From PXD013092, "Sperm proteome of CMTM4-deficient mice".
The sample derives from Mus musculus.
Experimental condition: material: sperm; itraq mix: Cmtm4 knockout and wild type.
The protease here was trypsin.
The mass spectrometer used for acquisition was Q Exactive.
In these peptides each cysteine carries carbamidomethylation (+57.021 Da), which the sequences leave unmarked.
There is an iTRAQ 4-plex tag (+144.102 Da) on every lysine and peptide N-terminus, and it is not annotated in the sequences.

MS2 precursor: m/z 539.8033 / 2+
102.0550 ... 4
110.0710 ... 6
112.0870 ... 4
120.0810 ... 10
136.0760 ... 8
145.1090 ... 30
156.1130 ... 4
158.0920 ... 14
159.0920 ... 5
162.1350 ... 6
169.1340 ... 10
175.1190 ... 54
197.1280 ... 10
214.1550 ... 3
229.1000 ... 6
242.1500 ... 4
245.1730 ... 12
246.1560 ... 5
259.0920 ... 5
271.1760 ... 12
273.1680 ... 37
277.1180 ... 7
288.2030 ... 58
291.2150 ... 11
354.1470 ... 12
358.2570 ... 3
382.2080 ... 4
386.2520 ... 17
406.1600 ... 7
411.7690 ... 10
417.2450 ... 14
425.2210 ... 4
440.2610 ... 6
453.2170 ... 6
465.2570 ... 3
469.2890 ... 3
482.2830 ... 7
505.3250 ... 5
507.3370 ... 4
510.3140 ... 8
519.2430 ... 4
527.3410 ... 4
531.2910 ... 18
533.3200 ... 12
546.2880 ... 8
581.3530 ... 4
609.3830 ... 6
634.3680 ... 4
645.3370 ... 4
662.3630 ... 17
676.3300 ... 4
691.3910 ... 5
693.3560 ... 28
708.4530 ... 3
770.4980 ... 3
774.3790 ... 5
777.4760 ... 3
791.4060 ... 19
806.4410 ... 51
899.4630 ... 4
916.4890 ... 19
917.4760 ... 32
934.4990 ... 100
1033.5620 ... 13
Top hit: QLFEELR
How sure: 99%
Next best: none in contention
Formula: C46[13C]3H79N12[15N]O14
Theoretical neutral mass: 1077.5940 Da
Error: -1.8 ppm
Bond coverage: 6 of 6
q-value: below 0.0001
Residues the ladder does not order: none
Peak identities: 102.06 is E immonium, 112.09 is R-NH3 immonium, 120.08 is F immonium, 145.11 is whole tag, 158.09 is y1-NH3, 175.12 is y1, 245.17 is a1, 259.09 is int. EE, 271.18 is y2-NH3, 273.17 is b1, 277.12 is int. FE, 288.20 is y2, 358.26 is a2, 386.25 is b2, 406.16 is int. FEE, 417.25 is y3, 505.33 is a3, 519.24 is int. LFEE, 531.29 is precursor-NH3^2, 533.32 is b3, 546.29 is y4, 634.37 is a4, 645.34 is b4-NH3, 662.36 is b4, 676.33 is y5-NH3, 693.36 is y5, 774.38 is b5-NH3, 791.41 is b5, 806.44 is y6